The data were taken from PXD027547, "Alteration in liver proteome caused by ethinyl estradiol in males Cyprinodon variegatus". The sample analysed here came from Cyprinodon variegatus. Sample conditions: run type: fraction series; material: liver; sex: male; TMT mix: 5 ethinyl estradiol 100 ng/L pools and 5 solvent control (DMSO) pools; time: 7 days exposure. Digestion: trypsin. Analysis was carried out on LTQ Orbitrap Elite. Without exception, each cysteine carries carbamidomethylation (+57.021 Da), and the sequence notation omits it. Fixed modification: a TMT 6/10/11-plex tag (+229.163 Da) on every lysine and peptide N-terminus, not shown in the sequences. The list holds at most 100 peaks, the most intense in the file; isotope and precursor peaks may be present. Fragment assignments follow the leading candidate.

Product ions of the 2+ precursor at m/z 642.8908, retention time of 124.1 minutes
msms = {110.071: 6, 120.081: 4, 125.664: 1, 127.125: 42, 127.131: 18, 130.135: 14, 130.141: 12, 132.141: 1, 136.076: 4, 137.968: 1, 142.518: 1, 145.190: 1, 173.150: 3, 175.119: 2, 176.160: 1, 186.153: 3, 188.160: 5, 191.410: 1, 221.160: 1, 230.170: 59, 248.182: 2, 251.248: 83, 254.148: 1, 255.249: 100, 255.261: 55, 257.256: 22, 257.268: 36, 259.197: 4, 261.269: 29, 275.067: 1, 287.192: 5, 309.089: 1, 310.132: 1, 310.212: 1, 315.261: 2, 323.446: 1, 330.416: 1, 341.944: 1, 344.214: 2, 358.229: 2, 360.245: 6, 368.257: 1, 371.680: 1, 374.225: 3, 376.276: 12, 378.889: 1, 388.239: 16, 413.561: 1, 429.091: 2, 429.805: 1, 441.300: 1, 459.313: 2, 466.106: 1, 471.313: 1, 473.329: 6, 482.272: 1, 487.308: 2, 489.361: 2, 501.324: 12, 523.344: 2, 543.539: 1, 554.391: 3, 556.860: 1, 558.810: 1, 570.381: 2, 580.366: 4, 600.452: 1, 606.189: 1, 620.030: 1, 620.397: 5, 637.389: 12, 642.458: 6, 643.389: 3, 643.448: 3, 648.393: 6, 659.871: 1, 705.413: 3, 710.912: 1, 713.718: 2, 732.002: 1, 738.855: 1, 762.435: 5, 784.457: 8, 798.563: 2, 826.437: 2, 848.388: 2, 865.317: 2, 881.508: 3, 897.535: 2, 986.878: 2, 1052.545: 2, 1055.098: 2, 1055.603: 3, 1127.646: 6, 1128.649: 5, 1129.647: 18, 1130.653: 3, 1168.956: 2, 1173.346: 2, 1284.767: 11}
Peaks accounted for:
ion	m/z
y1	376.276
y2	523.344
y3	580.366
y4	637.389
y5	784.457
y6	897.535
b1	287.192
b2	388.239
b3	501.324
b4	648.393
b5	705.413
b6	762.435
a1	259.197
a2	360.245
a3	473.329
a4	620.397
parent	1284.767
imm. F	120.081
intact tag	230.170
tag reporter	127.125
tag reporter	127.131
tag reporter	130.135
tag reporter	130.141
Possible sequences: {"GTLFGGFK": 0.99}
Modified residues: only the fixed ones | Error: +2.1 ppm | Intensity explained: 36% | Backbone bonds with an ion: 7 of 7 | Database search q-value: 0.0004 | Precursor neutral mass: 1283.767 Da | Residues whose order the peaks leave open: none